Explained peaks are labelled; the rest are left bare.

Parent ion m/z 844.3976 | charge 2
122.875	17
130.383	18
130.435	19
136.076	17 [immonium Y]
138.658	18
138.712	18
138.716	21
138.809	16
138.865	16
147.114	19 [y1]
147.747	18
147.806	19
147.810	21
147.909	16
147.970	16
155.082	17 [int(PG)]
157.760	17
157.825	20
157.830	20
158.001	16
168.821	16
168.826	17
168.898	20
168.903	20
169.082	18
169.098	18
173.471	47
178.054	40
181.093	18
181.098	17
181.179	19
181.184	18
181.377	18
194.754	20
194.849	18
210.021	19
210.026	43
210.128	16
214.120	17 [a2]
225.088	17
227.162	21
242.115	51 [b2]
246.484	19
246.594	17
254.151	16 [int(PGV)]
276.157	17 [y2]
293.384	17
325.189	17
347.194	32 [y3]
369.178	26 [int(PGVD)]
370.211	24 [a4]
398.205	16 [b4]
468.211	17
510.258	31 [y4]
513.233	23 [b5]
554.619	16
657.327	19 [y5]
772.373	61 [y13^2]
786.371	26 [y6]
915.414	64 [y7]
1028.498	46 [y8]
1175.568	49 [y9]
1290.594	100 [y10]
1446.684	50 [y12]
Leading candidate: [Carbamidomethyl]-SPGVDFIEEFYAEK (55%)
Precursor neutral mass: 1686.781 Da

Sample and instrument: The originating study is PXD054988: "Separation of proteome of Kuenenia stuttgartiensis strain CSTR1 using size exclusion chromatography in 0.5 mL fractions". Taxonomy: Candidatus Kuenenia stuttgartensis. Experimental condition: run type: fraction series; strain: CSTR1; material: cell extract; extract: size exclusion fraction F4 (0.5 mL); fraction: F4. Digestion protease: trypsin. Setup: Orbitrap Fusion, HCD.